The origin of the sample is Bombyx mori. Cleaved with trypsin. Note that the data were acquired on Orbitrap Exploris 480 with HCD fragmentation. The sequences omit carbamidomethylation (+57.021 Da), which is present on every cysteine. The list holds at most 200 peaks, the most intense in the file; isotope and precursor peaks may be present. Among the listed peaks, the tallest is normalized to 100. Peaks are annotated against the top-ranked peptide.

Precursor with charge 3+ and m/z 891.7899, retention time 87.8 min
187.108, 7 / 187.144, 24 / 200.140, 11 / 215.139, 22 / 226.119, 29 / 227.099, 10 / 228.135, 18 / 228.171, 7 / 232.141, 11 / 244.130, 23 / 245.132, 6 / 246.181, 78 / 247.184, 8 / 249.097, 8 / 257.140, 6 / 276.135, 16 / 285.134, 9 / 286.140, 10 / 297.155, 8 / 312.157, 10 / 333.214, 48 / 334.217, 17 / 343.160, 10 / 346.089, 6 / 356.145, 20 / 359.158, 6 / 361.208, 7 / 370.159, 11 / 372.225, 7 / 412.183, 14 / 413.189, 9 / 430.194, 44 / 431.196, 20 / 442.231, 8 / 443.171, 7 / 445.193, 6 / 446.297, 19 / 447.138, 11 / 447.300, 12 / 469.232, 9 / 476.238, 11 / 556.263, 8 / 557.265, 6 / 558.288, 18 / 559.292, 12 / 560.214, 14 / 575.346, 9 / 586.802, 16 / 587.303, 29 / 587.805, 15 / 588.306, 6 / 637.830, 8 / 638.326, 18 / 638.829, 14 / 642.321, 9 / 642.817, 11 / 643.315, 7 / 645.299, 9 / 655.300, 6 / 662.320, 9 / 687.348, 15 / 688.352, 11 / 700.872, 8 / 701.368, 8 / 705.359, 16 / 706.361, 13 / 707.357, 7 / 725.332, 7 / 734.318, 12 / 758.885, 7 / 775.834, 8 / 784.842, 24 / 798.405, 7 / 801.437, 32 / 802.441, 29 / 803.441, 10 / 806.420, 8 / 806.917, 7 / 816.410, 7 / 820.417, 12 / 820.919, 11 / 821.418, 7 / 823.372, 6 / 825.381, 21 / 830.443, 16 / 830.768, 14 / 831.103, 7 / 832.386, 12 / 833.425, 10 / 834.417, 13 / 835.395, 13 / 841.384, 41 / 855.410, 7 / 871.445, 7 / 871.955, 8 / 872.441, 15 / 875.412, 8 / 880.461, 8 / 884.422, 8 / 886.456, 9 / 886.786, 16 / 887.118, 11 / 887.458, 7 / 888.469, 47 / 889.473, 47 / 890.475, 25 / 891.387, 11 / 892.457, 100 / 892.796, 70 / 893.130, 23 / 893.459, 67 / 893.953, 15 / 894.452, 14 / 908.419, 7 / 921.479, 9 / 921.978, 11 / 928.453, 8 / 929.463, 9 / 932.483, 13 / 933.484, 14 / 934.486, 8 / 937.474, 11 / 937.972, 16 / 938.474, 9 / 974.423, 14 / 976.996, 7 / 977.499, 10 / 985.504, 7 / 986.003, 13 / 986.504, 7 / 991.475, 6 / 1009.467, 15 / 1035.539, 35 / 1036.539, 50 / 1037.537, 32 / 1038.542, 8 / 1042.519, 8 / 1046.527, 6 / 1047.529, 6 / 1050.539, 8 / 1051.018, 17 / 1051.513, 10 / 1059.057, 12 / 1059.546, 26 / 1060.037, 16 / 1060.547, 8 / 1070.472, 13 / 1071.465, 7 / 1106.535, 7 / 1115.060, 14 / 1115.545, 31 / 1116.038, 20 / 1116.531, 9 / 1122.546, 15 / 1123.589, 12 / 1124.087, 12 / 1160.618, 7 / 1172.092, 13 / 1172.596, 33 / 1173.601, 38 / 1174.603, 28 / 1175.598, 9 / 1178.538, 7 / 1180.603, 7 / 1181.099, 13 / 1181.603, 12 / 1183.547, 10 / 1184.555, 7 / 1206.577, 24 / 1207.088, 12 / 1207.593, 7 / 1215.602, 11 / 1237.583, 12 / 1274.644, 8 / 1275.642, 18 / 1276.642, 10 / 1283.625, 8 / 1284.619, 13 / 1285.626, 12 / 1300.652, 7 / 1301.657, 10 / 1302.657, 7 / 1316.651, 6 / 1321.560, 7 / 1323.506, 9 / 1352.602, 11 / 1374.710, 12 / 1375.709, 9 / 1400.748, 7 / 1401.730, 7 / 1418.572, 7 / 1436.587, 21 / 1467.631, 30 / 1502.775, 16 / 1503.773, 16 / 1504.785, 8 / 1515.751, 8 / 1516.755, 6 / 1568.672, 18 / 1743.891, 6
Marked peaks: 215.139: y4-NH3 2+ | 228.171: y2-H2O | 246.181: y2 | 247.184: y2 iso1 | 297.155: b3-H2O | 333.214: y3 | 334.217: y3 iso1 | 343.160: int. NLD | 356.145: int. PEE | 359.158: int. DKD | 372.225: int. KDK | 412.183: b4-H2O | 430.194: b4 | 431.196: b4 iso1 | 442.231: int. VNLD | 446.297: y4 | 447.300: y4 iso1 | 469.232: int. PEEI | 556.263: int. PEEIS | 557.265: int. PEEIS iso1 | 558.288: b5 | 559.292: b5 iso1 | 575.346: y5 | 586.802: y10 2+ | 637.830: b11 2+ | 642.321: y11-NH3 2+ | 642.817: y11-NH3 2+ iso1 | 643.315: y11-NH3 2+ iso2 | 705.359: b6 | 706.361: b6 iso1 | 801.437: y7 | 802.441: y7 iso1 | 803.441: y7 iso2 | 833.425: b7 | 871.445: y15 2+ | 871.955: y15 2+ iso1 | 888.469: y8 | 889.473: y8 iso1 | 890.475: y8 iso2 | 928.453: b16-NH3 2+ | 932.483: b8 | 933.484: b8 iso1 | 934.486: b8 iso2 | 1035.539: y9 | 1046.527: b9 | 1047.529: b9 iso1 | 1172.596: y10 | 1173.601: y10 iso1 | 1174.603: y10 iso2 | 1175.598: y10 iso3 | 1274.644: b11 | 1283.625: y11-NH3 | 1300.652: y11 | 1301.657: y22 2+
Assignment: ADKDKFQVNLDVQHFSPEEISVK (prob. 99%)
Mods: none
Chemical formula: C119H185N31O39
Theoretical neutral mass: 2672.3446 Da
Precursor error: +1.2 ppm
Backbone bonds with an ion: 17 of 22
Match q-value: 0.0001
Protein match: Heat shock protein 20.8 (Hsp20.8A, Q9GN07)
Protein's organism: Bombyx mori
Measured neutral mass: 2672.348 Da
Residues the ladder does not order: D2-D4, L10-D11, P17-E18, V22-K23